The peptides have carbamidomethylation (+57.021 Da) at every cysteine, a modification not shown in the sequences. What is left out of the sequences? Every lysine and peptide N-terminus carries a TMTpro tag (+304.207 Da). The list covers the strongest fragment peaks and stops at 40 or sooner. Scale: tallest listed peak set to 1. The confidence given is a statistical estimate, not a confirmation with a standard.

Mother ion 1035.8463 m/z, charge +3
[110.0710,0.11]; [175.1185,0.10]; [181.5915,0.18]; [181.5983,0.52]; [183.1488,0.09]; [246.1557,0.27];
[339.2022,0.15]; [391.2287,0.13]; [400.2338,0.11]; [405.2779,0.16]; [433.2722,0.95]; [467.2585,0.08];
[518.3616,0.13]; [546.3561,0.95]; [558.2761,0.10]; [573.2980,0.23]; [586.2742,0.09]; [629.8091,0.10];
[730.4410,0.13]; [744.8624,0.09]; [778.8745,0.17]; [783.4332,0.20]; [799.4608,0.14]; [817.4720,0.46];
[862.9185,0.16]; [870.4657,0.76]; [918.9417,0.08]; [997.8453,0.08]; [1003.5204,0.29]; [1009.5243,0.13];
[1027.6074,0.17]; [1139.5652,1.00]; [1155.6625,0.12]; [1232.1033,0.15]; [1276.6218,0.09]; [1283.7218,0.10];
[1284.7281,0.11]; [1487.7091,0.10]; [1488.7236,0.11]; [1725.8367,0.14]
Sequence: QIPSSPLQQPAS[Phospho]PNHPGDSPLPTEAR
Assignment confidence: 99%
Could also be: none
PTMs: phosphorylation on S12
Chemical formula: C125[13C]7H211N36[15N]2O46P
Calculated mass: 3104.5253 Da
Precursor mass error: -2.6 ppm
Organism: Mus musculus
Fragment matches: 110.0710 is immonium H, 175.1185 is y1+, 246.1557 is y2+, 339.2022 is int. PLQ, 405.2779 is a1+, 433.2722 is b1+, 467.2585 is int. PLQQ, 518.3616 is a2+, 546.3561 is b2+, 573.2980 is y5+, 629.8091 is y12-H2O++, 730.4410 is b4+, 778.8745 is y15-H3PO4++, 783.4332 is y7+, 799.4608 is b5-H2O+, 817.4720 is b5+, 862.9185 is y17-H3PO4++, 870.4657 is y8+, 1027.6074 is b7+, 1139.5652 is y11+, 1155.6625 is b8+, 1276.6218 is y12+, 1283.7218 is b9+, 1284.7281 is b9+ iso1, 1487.7091 is y14+, 1488.7236 is y14+ iso1

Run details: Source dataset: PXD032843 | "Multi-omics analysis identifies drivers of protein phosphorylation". Biological source: Mus musculus. Sample conditions: strain: Collaborative Cross strains (mixed in multiplex); material: heart; treatment: fasted 6 hours; extract: Fe-NTA phosphopeptide enrichment; multiplexed samples: male and female mice of 58 Collaborative Cross strains plus pooled reference. Proteins were proteolysed with trypsin. The method of fragmentation was HCD.